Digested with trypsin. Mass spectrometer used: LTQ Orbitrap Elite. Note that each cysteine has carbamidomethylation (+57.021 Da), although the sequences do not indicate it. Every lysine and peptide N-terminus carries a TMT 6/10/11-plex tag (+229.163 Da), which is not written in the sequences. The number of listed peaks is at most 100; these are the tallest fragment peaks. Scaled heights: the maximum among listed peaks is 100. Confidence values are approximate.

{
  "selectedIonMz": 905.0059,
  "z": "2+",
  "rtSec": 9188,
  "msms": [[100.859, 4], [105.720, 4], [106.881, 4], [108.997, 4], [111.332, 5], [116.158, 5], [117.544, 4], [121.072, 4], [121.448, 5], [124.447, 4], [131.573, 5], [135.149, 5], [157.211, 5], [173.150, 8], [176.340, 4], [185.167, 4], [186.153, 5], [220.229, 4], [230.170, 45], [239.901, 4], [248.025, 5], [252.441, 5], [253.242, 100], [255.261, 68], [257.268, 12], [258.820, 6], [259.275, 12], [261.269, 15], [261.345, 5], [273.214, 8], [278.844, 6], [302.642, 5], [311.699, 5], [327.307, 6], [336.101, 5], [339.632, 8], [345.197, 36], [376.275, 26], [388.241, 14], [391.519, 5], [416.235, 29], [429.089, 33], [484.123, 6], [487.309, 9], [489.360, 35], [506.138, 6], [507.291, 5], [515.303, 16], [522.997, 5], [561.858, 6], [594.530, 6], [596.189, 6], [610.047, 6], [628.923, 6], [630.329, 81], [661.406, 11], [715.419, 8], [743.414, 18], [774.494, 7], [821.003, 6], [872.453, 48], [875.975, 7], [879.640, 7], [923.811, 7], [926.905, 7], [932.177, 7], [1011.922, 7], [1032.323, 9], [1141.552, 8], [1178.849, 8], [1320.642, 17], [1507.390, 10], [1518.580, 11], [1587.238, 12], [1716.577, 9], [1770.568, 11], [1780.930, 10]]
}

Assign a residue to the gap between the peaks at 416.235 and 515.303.
A residue mass of 99.068, that of valine (V), matches the observed gap of 99.068.

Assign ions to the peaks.
630.329: b4, 872.453: b6, 230.170: whole tag, 345.197: b1, 489.360: y2, 416.235: b2, 376.275: y1, 743.414: b5, 1320.642: b10, 515.303: b3, 388.241: a2, 661.406: y4, 487.309: a3, 715.419: a5, 774.494: y5

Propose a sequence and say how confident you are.
DAVDLEYLGDLK 0.99

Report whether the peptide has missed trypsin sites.
No.

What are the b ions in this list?
b1, b2, b3, b4, b5, b6 and b10.

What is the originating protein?
Ig-like domain-containing protein (A0A3Q2CJA8), residues 65 to 76 (not unique: other genes encoding it, 1).

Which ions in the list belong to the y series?
y1, y2, y4 and y5.